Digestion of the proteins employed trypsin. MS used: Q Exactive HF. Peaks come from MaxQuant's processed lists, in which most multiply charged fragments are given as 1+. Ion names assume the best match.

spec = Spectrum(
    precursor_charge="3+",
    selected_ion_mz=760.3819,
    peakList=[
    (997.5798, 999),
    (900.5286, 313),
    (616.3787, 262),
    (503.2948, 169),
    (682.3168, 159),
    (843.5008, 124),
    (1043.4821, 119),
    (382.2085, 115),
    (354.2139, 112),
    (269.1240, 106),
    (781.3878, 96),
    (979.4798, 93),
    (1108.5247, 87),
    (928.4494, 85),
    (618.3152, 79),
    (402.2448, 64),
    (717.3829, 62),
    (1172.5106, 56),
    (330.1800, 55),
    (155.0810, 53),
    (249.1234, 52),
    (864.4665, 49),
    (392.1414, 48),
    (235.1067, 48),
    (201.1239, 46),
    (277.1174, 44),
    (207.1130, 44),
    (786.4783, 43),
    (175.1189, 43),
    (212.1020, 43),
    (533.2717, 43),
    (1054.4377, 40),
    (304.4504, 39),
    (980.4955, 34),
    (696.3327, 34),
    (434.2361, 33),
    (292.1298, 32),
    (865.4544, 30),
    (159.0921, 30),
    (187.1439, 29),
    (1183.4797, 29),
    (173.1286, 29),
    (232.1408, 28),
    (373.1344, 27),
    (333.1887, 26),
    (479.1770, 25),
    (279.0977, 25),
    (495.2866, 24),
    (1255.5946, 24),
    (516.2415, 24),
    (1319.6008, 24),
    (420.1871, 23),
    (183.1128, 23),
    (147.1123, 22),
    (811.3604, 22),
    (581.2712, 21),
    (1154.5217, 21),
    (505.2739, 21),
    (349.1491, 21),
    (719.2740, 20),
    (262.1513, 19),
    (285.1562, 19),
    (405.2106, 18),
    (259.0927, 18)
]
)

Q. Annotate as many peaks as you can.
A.
y1 175.1189
y2 232.1408
y4 402.2448
y5 503.2948
y6 616.3787
y8 786.4783
y9 843.5008
y10 900.5286
y11 997.5798
b3 292.1298
b4 420.1871
b5 533.2717
b6 696.3327
b7 811.3604
b9 1054.4377
b10 1183.4797
b5-NH3 516.2415
a5 505.2739
int. PG 155.0810
int. PGG 212.1020
int. EE 259.0927
int. PGGG 269.1240
int. YD 279.0977
int. GGGI 285.1562
int. GYQ 349.1491
int. NEE 373.1344
int. PGGGI 382.2085
int. YQL 405.2106

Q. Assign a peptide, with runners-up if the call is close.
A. AGYQLYDNEEVPGGGIITGIGR
Match confidence: secure